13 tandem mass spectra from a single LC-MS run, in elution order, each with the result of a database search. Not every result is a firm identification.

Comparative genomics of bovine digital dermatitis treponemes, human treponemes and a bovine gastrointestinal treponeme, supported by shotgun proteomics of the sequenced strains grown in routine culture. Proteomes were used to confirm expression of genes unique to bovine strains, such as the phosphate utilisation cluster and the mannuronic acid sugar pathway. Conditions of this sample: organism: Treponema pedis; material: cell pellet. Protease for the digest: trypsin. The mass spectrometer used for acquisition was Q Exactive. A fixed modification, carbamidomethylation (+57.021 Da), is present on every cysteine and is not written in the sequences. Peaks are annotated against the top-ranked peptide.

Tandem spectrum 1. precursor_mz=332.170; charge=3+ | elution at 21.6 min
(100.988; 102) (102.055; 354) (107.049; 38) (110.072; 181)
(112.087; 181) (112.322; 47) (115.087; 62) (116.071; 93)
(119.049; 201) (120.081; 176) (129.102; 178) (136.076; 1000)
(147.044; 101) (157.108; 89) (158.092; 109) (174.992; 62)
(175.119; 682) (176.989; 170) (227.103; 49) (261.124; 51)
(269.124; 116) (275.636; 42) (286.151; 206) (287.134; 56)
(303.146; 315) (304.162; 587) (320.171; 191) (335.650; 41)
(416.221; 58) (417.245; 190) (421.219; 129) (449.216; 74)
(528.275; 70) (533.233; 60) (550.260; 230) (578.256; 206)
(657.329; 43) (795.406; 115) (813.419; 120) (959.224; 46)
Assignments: 175.12 [y1 +R] | 304.16 [y2 +E] | 417.25 [y3 +L] | 416.22 [y6²⁺ +REE] | 320.17 [b2 +YR] | 449.22 [b3 +E] | 578.26 [b4 +E] | 157.11 [y1-H2O] | 158.09 [y1-NH3] | 286.15 [y2-H2O] | 287.13 [y2-NH3] | 528.28 [y4-H2O] | 657.33 [y5-H2O] | 813.42 [y6-H2O] | 303.15 [b2-NH3] | 421.22 [a3] | 550.26 [a4] | 102.06 [imm E] | 112.09 [imm R-NH3] | 136.08 [imm Y]
Best match: YREELER
Match probability: 0.99

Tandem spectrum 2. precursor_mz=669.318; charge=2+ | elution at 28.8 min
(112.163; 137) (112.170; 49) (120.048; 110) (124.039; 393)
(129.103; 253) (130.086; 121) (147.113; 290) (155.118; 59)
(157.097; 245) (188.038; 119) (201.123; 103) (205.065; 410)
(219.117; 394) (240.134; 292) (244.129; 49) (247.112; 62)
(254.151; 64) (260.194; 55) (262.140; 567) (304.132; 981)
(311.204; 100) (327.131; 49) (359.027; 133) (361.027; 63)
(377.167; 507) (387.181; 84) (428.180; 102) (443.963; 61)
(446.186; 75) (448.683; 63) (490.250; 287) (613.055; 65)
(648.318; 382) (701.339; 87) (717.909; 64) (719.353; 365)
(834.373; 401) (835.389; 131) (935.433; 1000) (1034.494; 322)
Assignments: 147.11 [y1 +K] | 262.14 [y2 +D] | 377.17 [y3 +D] | 490.25 [y4 +I] | 648.32 [y6 +GT] | 719.35 [y7 +A] | 834.37 [y8 +D] | 935.43 [y9 +T] | 1034.49 [y10 +V] | 157.10 [b2 +VG] | 304.13 [b3 +M(ox)] | 130.09 [y1-NH3] | 244.13 [y2-H2O] | 701.34 [y7-H2O] | 240.13 [b3-CH4SO] | 129.10 [a2] | 201.12 [int(VT)] | 205.07 [int(GM(ox))] | 219.12 [int(M(ox)V-CO)] | 247.11 [int(M(ox)V)]
Best match: VGM(ox)VTDAGTIDDK
Match probability: 0.99

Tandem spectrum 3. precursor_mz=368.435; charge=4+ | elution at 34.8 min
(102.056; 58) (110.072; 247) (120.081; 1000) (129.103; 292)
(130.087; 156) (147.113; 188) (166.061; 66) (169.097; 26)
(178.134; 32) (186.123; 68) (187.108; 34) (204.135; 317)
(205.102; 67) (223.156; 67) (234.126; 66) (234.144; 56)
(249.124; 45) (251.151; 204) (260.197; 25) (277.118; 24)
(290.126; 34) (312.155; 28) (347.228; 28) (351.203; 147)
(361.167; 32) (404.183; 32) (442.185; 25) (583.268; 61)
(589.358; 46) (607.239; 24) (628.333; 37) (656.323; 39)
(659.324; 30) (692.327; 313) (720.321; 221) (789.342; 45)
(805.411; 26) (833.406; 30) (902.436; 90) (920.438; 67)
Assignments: 147.11 [y1 +K] | 204.14 [y2 +G] | 351.20 [y3 +F] | 251.15 [b2 +LH] | 583.27 [b5 +NM(ox)A] | 720.32 [b6 +H] | 833.41 [b7 +L] | 920.44 [b8 +S] | 129.10 [y1-H2O] | 130.09 [y1-NH3] | 186.12 [y2-H2O] | 187.11 [y2-NH3] | 656.32 [b6-CH4SO] | 902.44 [b8-H2O] | 223.16 [a2] | 692.33 [a6] | 805.41 [a7] | 102.06 [imm E] | 110.07 [imm H] | 120.08 [imm F]
Best match: LHNM(ox)AHLSEAFGK
Match probability: 0.99

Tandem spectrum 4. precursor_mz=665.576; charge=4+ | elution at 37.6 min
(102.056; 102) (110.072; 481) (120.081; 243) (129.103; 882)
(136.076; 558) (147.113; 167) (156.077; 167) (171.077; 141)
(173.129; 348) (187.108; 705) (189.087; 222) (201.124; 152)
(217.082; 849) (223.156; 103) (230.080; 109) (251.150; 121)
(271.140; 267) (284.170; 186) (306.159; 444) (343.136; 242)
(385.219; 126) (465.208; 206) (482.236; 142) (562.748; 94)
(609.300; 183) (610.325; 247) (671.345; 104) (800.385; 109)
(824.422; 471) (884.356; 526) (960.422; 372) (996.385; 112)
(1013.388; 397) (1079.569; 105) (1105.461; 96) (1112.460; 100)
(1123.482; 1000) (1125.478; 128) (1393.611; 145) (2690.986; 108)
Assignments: 147.11 [y1 +K] | 284.17 [y2 +H] | 385.22 [y3 +T] | 671.35 [y6 +ANT] | 800.39 [y7 +E] | 960.42 [y8 +C] | 1123.48 [y9 +Y] | 1393.61 [y12 +NGV] | 465.21 [y12³⁺] | 824.42 [b8] | 129.10 [y1-H2O] | 1105.46 [y9-H2O] | 187.11 [a2] | 173.13 [int(TV-CO)] | 201.12 [int(TV)] | 271.14 [int(VGN)] | 482.24 [int(PVGNN)] | 102.06 [imm E] | 110.07 [imm H] | 136.08 [imm Y]
Best match: DVKPVGNNLETVNGVYCEANTTHK
Match probability: 0.90

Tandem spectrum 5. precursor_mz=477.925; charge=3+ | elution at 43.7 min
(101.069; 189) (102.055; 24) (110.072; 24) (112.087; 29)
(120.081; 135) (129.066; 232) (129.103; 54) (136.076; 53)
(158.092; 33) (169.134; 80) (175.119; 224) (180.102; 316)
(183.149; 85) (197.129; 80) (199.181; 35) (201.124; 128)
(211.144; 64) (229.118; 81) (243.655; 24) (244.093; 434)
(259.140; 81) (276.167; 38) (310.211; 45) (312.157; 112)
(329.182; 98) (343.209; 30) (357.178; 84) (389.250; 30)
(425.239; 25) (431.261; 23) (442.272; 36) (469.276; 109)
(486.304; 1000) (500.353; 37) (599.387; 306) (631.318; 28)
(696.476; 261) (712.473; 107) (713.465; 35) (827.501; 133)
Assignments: 175.12 [y1 +R] | 631.32 [b5] | 158.09 [y1-NH3] | 102.06 [imm E] | 112.09 [imm R-NH3] | 120.08 [imm F]
Best match: TFRPEIEALAER
Match probability: 0.60
Apparently also in the isolation window: GADLLPLTR/2 at m/z 478.28, with 129.07 [b2] | 244.09 [b3] | 276.17 [y2] | 357.18 [b4] | 389.25 [y3] | 486.30 [y4] | 599.39 [y5] | 712.47 [y6] | 827.50 [y7]

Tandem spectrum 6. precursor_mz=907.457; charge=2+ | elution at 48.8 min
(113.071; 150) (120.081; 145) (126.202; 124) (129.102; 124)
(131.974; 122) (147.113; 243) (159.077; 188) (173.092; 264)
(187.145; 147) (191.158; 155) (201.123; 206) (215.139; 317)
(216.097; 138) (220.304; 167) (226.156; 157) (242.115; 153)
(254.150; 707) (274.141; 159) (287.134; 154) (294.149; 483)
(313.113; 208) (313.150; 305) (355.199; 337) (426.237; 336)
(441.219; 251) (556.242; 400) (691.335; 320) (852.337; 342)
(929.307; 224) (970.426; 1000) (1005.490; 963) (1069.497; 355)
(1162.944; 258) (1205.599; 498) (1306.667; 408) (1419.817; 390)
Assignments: 147.11 [y1 +K] | 294.15 [y2 +M(ox)] | 441.22 [y3 +F] | 556.24 [y4 +D] | 970.43 [y8] | 1069.50 [y9 +V] | 159.08 [b2 +GT] | 129.10 [y1-H2O] | 691.34 [y6-CH4SO] | 1306.67 [y12-CH4SO] | 254.15 [b3-H2O] | 355.20 [b4-H2O] | 426.24 [b5-H2O] | 173.09 [int(TA)] | 187.15 [int(TL-CO)] | 201.12 [int(SI)] | 215.14 [int(TL)] | 216.10 [int(TN)] | 274.14 [int(TAT)] | 287.13 [int(TNA)] | 120.08 [imm F]
Best match: GTLTATSIVTNAQDFM(ox)K
Match probability: 0.90

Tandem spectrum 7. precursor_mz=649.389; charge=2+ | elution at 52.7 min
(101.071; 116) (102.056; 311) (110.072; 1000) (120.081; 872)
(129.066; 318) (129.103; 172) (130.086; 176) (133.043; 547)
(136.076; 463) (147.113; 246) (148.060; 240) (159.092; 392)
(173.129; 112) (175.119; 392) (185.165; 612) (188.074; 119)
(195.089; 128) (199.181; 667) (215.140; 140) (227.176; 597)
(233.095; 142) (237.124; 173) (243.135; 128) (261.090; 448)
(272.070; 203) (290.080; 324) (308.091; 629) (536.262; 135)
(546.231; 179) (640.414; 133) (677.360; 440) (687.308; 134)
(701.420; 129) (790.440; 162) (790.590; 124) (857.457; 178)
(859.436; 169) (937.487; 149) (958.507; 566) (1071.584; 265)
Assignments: 175.12 [y1 +R] | 640.41 [y6] | 857.46 [y8 +GC] | 958.51 [y9 +T] | 1071.58 [y10 +I] | 227.18 [b2 +IL] | 199.18 [a2] | 133.04 [imm C(cam)]
Best match: ILITGCPVLGVR
Match probability: 0.90

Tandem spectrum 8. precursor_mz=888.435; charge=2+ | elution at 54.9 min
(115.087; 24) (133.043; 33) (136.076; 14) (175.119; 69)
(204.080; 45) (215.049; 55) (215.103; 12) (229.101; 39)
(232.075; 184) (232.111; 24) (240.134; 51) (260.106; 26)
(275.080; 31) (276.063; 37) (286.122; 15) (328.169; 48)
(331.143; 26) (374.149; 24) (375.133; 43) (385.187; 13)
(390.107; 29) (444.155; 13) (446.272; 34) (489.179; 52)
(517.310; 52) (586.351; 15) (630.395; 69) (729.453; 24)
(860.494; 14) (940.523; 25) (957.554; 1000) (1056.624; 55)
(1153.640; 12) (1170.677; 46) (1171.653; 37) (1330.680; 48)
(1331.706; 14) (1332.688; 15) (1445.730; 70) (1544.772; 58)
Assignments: 175.12 [y1 +R] | 446.27 [y4 +GTI] | 517.31 [y5 +A] | 630.40 [y6 +L] | 729.45 [y7 +V] | 860.49 [y8 +M] | 957.55 [y9 +P] | 1056.62 [y10 +V] | 1170.68 [y11 +N] | 1330.68 [y12 +C] | 1445.73 [y13 +D] | 1544.77 [y14 +V] | 232.08 [b2 +AC] | 331.14 [b3 +V] | 940.52 [y9-NH3] | 1153.64 [y11-NH3] | 204.08 [a2] | 215.10 [int(VD)] | 229.10 [int(PM)] | 232.11 [int(CV-CO)] | 260.11 [int(CV)] | 275.08 [int(CN)] | 276.06 [int(DC)] | 328.17 [int(VPM)] | 374.15 [int(CNV)] | 375.13 [int(CVD)] | 390.11 [int(DCN)] | 489.18 [int(VDCN)] | 133.04 [imm C(cam)]
Best match: ACVDCNVPMVLAGTIR
Match probability: 0.99

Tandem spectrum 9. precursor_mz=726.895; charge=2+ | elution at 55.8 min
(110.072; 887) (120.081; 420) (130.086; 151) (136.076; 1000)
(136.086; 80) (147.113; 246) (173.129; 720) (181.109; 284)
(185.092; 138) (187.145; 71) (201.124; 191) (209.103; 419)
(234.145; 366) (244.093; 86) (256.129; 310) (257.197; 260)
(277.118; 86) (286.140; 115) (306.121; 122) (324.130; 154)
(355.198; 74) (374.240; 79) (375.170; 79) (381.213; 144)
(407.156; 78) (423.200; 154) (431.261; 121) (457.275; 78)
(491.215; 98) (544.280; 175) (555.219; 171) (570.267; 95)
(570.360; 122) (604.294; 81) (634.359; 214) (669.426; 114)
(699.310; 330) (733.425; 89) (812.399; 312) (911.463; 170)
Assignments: 147.11 [y1 +K] | 374.24 [y3 +NL] | 634.36 [y5 +LM(ox)] | 733.43 [y6 +V] | 201.12 [b2 +SI] | 130.09 [y1-NH3] | 457.28 [y4-CH4SO] | 570.36 [y5-CH4SO] | 669.43 [y6-CH4SO] | 173.13 [a2] | 375.17 [int(LM(ox)N)] | 407.16 [int(YNE)] | 136.08 [imm Y]
Best match: SIYNELVLM(ox)NLK
Match probability: 0.90
Apparently also in the isolation window: HADVFELVYFSK/2 at m/z 727.87, with 209.10 [b2] | 234.15 [y2] | 324.13 [b3] | 381.21 [y3] | 423.20 [b4] | 544.28 [y4] | 570.27 [b5] | 699.31 [b6] | 812.40 [b7] | 911.46 [b8]

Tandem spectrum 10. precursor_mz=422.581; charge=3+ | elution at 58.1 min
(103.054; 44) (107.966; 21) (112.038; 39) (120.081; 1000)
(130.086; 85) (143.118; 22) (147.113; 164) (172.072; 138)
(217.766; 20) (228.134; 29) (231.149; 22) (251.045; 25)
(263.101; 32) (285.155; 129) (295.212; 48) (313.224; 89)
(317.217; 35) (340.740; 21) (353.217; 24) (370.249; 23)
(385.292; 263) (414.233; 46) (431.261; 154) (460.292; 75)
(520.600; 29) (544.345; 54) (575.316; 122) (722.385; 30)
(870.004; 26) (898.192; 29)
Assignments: 147.11 [y1 +K] | 317.22 [y3 +GI] | 431.26 [y4 +N] | 544.35 [y5 +L] | 313.22 [b3 +KAL] | 460.29 [b4 +F] | 575.32 [b5 +D] | 722.39 [b6 +F] | 130.09 [y1-NH3] | 414.23 [y4-NH3] | 295.21 [b3-H2O] | 172.07 [int(NG)] | 228.13 [int(LN)] | 263.10 [int(FD)] | 285.16 [int(LNG)] | 120.08 [imm F]
Best match: KALFDFLNGIK
Match probability: 0.99

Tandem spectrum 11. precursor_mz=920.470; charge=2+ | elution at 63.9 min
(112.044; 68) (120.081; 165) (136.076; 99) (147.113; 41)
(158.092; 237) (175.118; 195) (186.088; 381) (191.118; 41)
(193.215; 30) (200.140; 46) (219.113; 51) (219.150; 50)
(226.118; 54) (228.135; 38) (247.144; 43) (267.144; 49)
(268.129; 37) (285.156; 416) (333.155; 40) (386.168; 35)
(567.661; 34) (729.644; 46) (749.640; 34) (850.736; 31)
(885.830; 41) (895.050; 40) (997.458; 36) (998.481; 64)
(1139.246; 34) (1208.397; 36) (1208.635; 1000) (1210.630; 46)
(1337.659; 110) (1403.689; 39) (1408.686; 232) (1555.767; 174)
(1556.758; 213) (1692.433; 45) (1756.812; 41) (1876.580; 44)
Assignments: 175.12 [y1 +R] | 998.48 [y8] | 1208.64 [y10 +PI] | 1337.66 [y11 +E] | 1408.69 [y12 +A] | 1555.77 [y13 +F] | 186.09 [b2 +NA] | 285.16 [b3 +V] | 267.14 [b3-H2O] | 268.13 [b3-NH3] | 158.09 [a2] | 191.12 [int(FA-CO)] | 219.11 [int(FA)] | 247.14 [int(VF)] | 120.08 [imm F] | 136.08 [imm Y] | 1556.76 [y13 isotope]
Best match: NAVFAEPISSMIYIER
Match probability: 0.90

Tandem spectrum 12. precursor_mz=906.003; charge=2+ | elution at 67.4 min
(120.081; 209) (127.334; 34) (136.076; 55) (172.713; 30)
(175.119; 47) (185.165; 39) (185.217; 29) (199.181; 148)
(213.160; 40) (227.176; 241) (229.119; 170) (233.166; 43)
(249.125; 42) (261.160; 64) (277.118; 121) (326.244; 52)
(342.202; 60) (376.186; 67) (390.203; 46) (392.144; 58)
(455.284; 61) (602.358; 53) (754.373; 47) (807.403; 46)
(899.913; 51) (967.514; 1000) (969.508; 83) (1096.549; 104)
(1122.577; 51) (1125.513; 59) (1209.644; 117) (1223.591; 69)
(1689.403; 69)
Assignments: 175.12 [y1 +R] | 967.51 [y8] | 1096.55 [y9 +E] | 1209.64 [y10 +I] | 227.18 [b2 +II] | 326.24 [b3 +V] | 455.28 [b4 +E] | 602.36 [b5 +F] | 199.18 [a2] | 185.17 [int(IV-CO)] | 213.16 [int(IV)] | 229.12 [int(VE)] | 233.17 [int(FI-CO)] | 249.13 [int(EF-CO)] | 261.16 [int(FI)] | 277.12 [int(EF)] | 342.20 [int(IVE)] | 376.19 [int(VEF)] | 390.20 [int(EFI)] | 120.08 [imm F]
Best match: IIVEFIEPPLNLEER
Match probability: 0.99

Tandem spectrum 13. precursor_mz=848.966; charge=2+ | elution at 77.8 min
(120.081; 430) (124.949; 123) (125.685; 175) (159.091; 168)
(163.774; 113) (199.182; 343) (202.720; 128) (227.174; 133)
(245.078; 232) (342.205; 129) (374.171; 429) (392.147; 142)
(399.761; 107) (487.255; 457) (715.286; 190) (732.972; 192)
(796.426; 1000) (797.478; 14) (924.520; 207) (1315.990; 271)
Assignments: 796.43 [y6] | 227.17 [b2 +LL] | 342.21 [b3 +D] | 199.18 [a2] | 245.08 [int(DE)] | 374.17 [int(PFE)] | 392.15 [int(DEF)] | 487.26 [int(LPFE)] | 120.08 [imm F]
Best match: LLDEFAVLPFELYK
Match probability: 0.60